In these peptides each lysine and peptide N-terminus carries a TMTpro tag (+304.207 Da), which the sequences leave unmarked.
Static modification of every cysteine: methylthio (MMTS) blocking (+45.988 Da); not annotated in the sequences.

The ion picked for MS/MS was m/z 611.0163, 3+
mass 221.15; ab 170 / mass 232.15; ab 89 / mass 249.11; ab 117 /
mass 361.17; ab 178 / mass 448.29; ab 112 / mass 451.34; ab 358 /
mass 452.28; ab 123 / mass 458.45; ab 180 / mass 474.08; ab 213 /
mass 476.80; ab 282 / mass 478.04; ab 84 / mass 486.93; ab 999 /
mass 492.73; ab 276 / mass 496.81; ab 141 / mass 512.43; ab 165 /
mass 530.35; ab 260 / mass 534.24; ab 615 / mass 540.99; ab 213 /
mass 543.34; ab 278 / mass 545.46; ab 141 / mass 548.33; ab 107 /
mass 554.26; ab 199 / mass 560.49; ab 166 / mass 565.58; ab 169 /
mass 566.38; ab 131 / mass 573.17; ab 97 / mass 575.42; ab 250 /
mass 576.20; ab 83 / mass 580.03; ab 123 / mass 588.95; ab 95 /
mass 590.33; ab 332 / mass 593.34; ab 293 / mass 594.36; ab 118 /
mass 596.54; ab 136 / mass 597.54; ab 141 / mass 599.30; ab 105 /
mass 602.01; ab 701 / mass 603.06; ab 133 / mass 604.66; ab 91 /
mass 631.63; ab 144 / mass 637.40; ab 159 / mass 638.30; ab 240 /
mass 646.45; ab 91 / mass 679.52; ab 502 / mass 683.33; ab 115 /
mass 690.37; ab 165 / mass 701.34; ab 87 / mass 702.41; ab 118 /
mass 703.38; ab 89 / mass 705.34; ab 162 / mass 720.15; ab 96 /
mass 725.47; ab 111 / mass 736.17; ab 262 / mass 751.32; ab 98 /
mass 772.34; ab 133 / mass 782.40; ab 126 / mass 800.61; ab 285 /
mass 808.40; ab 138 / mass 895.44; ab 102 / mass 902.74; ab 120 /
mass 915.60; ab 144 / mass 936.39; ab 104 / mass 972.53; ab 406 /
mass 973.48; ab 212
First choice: QGLQSQIAQVLEGR, 90%
Elemental formula: C72[13C]7H136N22[15N]2O25
Theoretical neutral mass: 1830.0284 Da
Precursor mass error: -0.7 ppm
Intensity explained: 17%
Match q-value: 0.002
From protein: Nestin (NES, P48681)
Protein positions: 272-285
Order taken from the database: Q1-I7, G13-R14
Ions assigned: y2 232.15 | y3 361.17 | b7++ 530.35 | y5 573.17 | a3 575.42 | b10++ 679.52 | y6 701.34 | b11++ 736.17 | y7 772.34 | b12++ 800.61

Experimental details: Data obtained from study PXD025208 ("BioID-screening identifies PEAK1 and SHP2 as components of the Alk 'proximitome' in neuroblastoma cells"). Source organism: Homo sapiens. Recorded for this sample: strain: neuroblastoma cell line expressing inducible ALK-BirA*; material: cells; extract: streptavidin pull-down of biotinylated proteins. Digestion protease: trypsin. Instrument: Orbitrap Fusion Lumos; fragmentation: CID. Fragment masses are of low resolution, good to about 0.5 m/z.